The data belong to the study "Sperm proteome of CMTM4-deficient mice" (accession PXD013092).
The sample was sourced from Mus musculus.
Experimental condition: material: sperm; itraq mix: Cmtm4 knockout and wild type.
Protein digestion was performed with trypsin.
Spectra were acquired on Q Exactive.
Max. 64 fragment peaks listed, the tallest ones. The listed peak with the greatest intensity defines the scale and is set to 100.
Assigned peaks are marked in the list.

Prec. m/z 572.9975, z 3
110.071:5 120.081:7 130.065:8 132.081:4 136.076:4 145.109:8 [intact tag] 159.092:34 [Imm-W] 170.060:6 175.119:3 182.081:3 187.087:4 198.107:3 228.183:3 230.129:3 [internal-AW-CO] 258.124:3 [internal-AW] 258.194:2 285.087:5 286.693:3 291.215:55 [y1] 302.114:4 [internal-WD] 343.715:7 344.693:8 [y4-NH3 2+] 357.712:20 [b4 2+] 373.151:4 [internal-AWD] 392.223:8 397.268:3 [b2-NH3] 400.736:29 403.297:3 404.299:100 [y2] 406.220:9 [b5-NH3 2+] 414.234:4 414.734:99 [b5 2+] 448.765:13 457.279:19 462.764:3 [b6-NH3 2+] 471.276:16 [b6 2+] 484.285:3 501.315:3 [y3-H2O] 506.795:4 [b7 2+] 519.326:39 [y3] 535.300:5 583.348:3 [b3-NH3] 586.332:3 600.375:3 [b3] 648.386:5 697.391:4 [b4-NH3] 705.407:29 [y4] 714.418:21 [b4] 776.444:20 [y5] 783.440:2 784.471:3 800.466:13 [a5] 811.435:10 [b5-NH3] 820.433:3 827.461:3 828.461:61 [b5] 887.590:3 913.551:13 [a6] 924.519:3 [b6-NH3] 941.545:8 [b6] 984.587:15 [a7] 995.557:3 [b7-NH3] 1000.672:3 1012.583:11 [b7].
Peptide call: [iTRAQ4plex]-RLWNNLAWDLK[iTRAQ4plex]
Confidence: 0.99
Chemical formula: C75[13C]6H125N21[15N]2O18
Theoretical neutral mass: 1715.9715 Da
Bond coverage: 8 of 10
Taxon: Mus musculus
Order taken from the database: R1-W3